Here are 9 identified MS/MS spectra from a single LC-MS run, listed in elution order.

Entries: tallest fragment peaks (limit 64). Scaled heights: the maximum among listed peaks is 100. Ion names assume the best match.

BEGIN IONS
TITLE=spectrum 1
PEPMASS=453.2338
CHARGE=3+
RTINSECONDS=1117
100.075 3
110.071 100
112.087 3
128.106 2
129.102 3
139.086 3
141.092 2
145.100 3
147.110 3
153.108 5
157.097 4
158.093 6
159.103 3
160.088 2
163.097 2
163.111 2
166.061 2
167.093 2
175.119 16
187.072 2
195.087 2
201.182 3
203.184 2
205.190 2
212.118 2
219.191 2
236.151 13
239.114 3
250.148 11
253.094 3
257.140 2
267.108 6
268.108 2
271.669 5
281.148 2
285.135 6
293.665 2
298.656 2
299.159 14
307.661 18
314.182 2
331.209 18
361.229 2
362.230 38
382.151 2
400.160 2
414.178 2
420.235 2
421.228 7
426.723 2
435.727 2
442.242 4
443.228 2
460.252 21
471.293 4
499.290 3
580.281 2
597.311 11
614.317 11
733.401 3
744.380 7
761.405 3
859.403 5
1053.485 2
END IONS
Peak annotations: 110.071 (Imm-H) | 112.087 (Imm-R-NH3) | 129.102 (internal GV-CO) | 157.097 (internal GV) | 158.093 (y1-NH3) | 175.119 (y1) | 187.072 (internal EG) | 239.114 (internal HE-CO) | 250.148 (b2++) | 253.094 (internal HD) | 257.140 (internal FH-CO) | 267.108 (internal HE) | 285.135 (internal FH) | 298.656 (b3-H2O++) | 299.159 (y5++) | 307.661 (b3++) | 314.182 (y3-NH3) | 331.209 (y3) | 362.230 (b1) | 400.160 (internal HDF) | 414.178 (internal FHE) | 442.242 (y4-H2O) | 443.228 (y4-NH3) | 460.252 (y4) | 471.293 (a2) | 499.290 (b2) | 580.281 (y5-NH3) | 597.311 (y5) | 614.317 (b3) | 744.380 (y6) | 859.403 (y7)
Interpretation: [iTRAQ8plex]-GHDFHEGVR (0.99)
Modifications: an iTRAQ 8-plex tag on the N-terminus | Share of listed intensity explained: 78% | Bond coverage: 7 of 8 | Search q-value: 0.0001 | Observed mass: 1356.680 Da

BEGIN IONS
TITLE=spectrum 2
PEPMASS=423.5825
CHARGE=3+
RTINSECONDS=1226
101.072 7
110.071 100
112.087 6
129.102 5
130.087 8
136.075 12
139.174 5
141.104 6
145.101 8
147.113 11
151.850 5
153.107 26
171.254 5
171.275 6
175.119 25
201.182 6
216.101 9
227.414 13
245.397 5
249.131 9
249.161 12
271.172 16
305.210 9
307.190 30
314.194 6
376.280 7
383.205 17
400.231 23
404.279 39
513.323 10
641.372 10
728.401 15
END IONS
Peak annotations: 101.072 (Imm-Q) | 110.071 (Imm-H) | 112.087 (Imm-R-NH3) | 175.119 (y1) | 271.172 (b2++) | 305.210 (tag ion) | 376.280 (a1) | 383.205 (y3-NH3) | 400.231 (y3) | 404.279 (b1) | 513.323 (y4) | 641.372 (y5) | 728.401 (y6)
Interpretation: [iTRAQ8plex]-VHSQIPQR (0.99)
Modifications: an iTRAQ 8-plex tag on the N-terminus | Share of listed intensity explained: 60% | Bond coverage: 6 of 7 | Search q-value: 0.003 | Observed mass: 1267.726 Da

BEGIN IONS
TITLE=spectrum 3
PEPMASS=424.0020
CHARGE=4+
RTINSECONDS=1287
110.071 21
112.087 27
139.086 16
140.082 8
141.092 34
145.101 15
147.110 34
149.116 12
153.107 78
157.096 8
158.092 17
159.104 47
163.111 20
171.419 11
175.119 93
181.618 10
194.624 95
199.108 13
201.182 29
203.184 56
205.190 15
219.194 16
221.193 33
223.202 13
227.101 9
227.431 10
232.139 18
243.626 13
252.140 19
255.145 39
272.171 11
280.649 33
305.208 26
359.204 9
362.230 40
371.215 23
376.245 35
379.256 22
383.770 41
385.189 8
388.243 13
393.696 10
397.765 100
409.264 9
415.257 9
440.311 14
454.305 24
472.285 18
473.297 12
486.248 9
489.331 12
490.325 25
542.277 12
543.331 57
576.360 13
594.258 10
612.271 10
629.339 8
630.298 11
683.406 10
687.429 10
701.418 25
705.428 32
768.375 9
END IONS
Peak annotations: 112.087 (Imm-R-NH3) | 158.092 (y1-NH3) | 175.119 (y1) | 194.624 (y3++) | 243.626 (y4-NH3++) | 252.140 (y4++) | 280.649 (y5++) | 362.230 (b1) | 371.215 (y3-NH3) | 385.189 (y7-NH3++) | 388.243 (y3) | 393.696 (y7++) | 397.765 (b2++) | 454.305 (b3++) | 486.248 (y4-NH3) | 542.277 (y5-H2O) | 612.271 (internal PEGDGR) | 768.375 (y7-H2O)
Interpretation: [iTRAQ8plex]-GK[iTRAQ8plex]LPEGDGRR (0.99)
Modifications: an iTRAQ 8-plex tag on the N-terminus and an iTRAQ 8-plex tag on K2 | Share of listed intensity explained: 36% | Bond coverage: 7 of 9 | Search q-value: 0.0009 | Observed mass: 1691.979 Da

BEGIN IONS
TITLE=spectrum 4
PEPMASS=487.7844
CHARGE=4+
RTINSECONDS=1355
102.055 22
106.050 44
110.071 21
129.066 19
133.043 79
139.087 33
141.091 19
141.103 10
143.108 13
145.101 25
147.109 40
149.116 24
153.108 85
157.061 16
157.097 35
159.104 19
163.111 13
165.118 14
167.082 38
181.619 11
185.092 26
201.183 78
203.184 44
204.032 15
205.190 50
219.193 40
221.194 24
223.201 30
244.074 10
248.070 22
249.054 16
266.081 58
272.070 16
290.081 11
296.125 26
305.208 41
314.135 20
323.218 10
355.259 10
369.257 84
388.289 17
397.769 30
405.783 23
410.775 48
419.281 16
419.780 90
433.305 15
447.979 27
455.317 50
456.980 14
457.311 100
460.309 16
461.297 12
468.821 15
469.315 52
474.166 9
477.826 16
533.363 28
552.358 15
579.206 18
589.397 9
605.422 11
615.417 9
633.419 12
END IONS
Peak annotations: 102.055 (Imm-E) | 106.050 (y1) | 133.043 (Imm-C(cam)) | 248.070 (y2-H2O) | 266.081 (y2) | 305.208 (tag ion) | 314.135 (internal PSE) | 369.257 (b1++) | 410.775 (b2-H2O++) | 419.780 (b2++) | 457.311 (b4+++) | 460.309 (b3-H2O++) | 469.315 (b3++) | 474.166 (internal PSEC[Carbamidomethyl]) | 579.206 (y5) | 633.419 (internal TVK[iTRAQ8plex])
Interpretation: [iTRAQ8plex]-K[iTRAQ8plex]TVK[iTRAQ8plex]PSEC[Carbamidomethyl]S (0.99)
Modifications: an iTRAQ 8-plex tag on the N-terminus, an iTRAQ 8-plex tag on K1, an iTRAQ 8-plex tag on K4 and carbamidomethylation on C8 | Share of listed intensity explained: 38% | Bond coverage: 6 of 8 | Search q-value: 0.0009 | Observed mass: 1947.108 Da

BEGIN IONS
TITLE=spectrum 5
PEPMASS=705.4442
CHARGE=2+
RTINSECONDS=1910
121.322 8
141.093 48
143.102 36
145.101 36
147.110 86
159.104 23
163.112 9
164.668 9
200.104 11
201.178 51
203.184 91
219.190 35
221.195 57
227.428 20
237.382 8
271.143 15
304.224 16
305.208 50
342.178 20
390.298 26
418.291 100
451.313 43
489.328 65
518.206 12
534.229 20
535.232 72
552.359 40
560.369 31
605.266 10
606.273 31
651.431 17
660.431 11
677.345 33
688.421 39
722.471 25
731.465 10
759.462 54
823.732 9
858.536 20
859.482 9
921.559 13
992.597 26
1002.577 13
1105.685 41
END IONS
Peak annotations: 305.208 (tag ion) | 390.298 (a1) | 418.291 (b1) | 451.313 (y1) | 489.328 (b2) | 552.359 (y2) | 560.369 (b3) | 651.431 (y3) | 660.431 (a4) | 688.421 (b4) | 722.471 (y4) | 731.465 (a5) | 759.462 (b5) | 858.536 (b6) | 921.559 (y6) | 992.597 (y7)
Interpretation: [iTRAQ8plex]-IAAQAVTK[iTRAQ8plex] (0.99)
Modifications: an iTRAQ 8-plex tag on the N-terminus and an iTRAQ 8-plex tag on K8 | Share of listed intensity explained: 41% | Bond coverage: 7 of 7 | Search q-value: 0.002 | Observed mass: 1408.874 Da

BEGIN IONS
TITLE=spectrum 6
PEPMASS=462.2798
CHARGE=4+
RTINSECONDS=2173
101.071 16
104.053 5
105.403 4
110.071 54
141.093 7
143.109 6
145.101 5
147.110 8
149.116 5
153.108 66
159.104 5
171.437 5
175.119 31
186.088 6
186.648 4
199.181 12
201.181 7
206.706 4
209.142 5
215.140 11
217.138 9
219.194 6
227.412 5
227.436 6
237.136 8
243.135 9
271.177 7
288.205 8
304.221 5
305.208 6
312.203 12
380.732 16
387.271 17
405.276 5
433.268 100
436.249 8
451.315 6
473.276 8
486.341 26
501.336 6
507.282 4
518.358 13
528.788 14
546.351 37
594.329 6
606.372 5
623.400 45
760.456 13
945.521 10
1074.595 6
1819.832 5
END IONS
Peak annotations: 101.071 (Imm-Q) | 110.071 (Imm-H) | 175.119 (y1) | 186.088 (internal GQ) | 215.140 (internal LE-CO) | 237.136 (internal HV) | 243.135 (internal LE) | 271.177 (y2-NH3) | 288.205 (y2) | 312.203 (y5++) | 380.732 (y6++) | 387.271 (y3) | 405.276 (a1) | 433.268 (b1) | 436.249 (y7-NH3++) | 473.276 (y8++) | 486.341 (y4) | 518.358 (a2) | 528.788 (y9-H2O++) | 546.351 (b2) | 594.329 (y10++) | 606.372 (y5-NH3) | 623.400 (y5) | 760.456 (y6) | 945.521 (y8) | 1074.595 (y9)
Interpretation: [iTRAQ8plex]-QLILEGQHHVVLR (0.99)
Modifications: an iTRAQ 8-plex tag on the N-terminus | Share of listed intensity explained: 71% | Bond coverage: 11 of 12 | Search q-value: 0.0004 | Observed mass: 1845.090 Da

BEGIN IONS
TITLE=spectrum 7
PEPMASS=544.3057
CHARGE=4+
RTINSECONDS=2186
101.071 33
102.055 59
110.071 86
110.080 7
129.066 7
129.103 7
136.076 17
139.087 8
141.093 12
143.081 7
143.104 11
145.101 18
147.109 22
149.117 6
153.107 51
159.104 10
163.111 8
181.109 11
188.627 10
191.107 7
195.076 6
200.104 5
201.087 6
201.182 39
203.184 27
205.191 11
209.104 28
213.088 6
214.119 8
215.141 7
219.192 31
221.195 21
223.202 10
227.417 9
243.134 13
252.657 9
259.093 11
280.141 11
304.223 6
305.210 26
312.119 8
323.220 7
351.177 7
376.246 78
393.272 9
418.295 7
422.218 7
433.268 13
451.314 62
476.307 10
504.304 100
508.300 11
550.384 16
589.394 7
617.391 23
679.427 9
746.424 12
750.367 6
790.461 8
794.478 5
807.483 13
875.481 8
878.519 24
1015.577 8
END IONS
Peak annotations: 101.071 (Imm-Q) | 102.055 (Imm-E) | 110.071 (Imm-H) | 143.081 (internal AA) | 181.109 (internal AH-CO) | 201.087 (internal EA) | 209.104 (internal AH) | 214.119 (internal AAA) | 243.134 (internal LE) | 259.093 (internal EE) | 280.141 (internal AAH) | 305.210 (tag ion) | 351.177 (internal AAAH) | 376.246 (b1) | 451.314 (y1) | 476.307 (a2) | 504.304 (b2) | 508.300 (y6++) | 550.384 (y2) | 589.394 (a3) | 617.391 (b3) | 679.427 (y3) | 746.424 (b4) | 790.461 (y4-NH3) | 807.483 (y4) | 875.481 (b5) | 878.519 (y5) | 1015.577 (y6)
Interpretation: [iTRAQ8plex]-AQLEEAAAAHAQEVK[iTRAQ8plex] (0.99)
Modifications: an iTRAQ 8-plex tag on the N-terminus and an iTRAQ 8-plex tag on K15 | Share of listed intensity explained: 61% | Bond coverage: 11 of 14 | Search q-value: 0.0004 | Observed mass: 2173.194 Da

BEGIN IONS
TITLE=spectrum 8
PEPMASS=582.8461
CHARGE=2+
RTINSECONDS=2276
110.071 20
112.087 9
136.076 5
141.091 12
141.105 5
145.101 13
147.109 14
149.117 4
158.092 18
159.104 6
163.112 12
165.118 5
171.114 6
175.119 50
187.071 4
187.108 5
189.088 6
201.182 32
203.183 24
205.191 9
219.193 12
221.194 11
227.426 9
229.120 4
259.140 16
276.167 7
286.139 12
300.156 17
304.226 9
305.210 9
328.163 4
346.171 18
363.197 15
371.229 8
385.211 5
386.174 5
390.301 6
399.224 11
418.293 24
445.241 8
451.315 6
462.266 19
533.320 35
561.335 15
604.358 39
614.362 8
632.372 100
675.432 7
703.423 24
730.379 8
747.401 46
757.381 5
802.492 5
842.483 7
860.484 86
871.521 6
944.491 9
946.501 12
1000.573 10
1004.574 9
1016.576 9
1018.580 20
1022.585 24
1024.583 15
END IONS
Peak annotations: 112.087 (Imm-R-NH3) | 158.092 (y1-NH3) | 171.114 (internal AV) | 175.119 (y1) | 187.071 (internal DA) | 189.088 (internal TS) | 286.139 (internal DAV) | 305.210 (tag ion) | 346.171 (y3-NH3) | 363.197 (y3) | 371.229 (internal AVVT) | 390.301 (a1) | 418.293 (b1) | 445.241 (y4-NH3) | 462.266 (y4) | 533.320 (b2) | 561.335 (y5) | 604.358 (b3) | 614.362 (y6-H2O) | 632.372 (y6) | 675.432 (a4) | 703.423 (b4) | 730.379 (y7-NH3) | 747.401 (y7) | 802.492 (b5)
Interpretation: [iTRAQ8plex]-IDAVVTSR (0.95)
Modifications: an iTRAQ 8-plex tag on the N-terminus | Share of listed intensity explained: 50% | Bond coverage: 6 of 7 | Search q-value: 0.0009 | Observed mass: 1163.678 Da

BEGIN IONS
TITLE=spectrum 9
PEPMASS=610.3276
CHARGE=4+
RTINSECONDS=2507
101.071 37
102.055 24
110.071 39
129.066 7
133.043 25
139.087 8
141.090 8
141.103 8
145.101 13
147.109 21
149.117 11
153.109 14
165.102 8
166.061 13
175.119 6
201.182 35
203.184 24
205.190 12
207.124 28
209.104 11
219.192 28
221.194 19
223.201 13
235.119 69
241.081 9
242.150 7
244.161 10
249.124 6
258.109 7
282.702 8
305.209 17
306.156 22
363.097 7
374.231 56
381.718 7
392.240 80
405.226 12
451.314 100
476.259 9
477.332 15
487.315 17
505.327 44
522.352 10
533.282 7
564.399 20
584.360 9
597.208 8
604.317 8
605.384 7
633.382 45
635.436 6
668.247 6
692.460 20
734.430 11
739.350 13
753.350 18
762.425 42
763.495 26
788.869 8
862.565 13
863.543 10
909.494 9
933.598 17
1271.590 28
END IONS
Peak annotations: 101.071 (Imm-Q) | 102.055 (Imm-E) | 110.071 (Imm-H) | 129.066 (internal AG) | 133.043 (Imm-C(cam)) | 207.124 (internal PH-CO) | 209.104 (internal HA) | 235.119 (internal PH) | 242.150 (internal LQ) | 258.109 (internal QE) | 282.702 (y2++) | 305.209 (tag ion) | 306.156 (internal PHA) | 363.097 (internal C[Carbamidomethyl]SD) | 392.240 (b1) | 451.314 (y1) | 476.259 (internal PHAVA) | 477.332 (a2) | 487.315 (b2-H2O) | 505.327 (b2) | 533.282 (internal PHAVAG) | 564.399 (y2) | 584.360 (y9++) | 605.384 (a3) | 633.382 (b3) | 635.436 (y3) | 692.460 (y4) | 734.430 (a4) | 753.350 (b10++) | 762.425 (b4) | 763.495 (y5) | 788.869 (b11++) | 862.565 (y6) | 909.494 (b5) | 933.598 (y7) | 1271.590 (b8)
Interpretation: [iTRAQ8plex]-SLQEFC[Carbamidomethyl]SDPHAVAGALK[iTRAQ8plex] (0.99)
Modifications: an iTRAQ 8-plex tag on the N-terminus, carbamidomethylation on C6 and an iTRAQ 8-plex tag on K17 | Share of listed intensity explained: 68% | Bond coverage: 13 of 16 | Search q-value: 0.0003 | Observed mass: 2437.281 Da

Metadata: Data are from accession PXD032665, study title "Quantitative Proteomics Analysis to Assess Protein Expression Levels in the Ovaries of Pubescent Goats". The sample was taken from Capra hircus. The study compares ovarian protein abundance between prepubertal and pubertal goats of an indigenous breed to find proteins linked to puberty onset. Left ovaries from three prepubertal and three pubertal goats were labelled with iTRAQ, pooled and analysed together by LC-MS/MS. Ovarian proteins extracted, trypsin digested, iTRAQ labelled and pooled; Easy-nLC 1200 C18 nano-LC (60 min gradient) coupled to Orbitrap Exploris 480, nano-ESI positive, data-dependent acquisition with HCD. The sample: strain: Anhui white goat; material: ovary; itraq mix: prepubertal and pubertal ovaries. The digest was prepared with trypsin.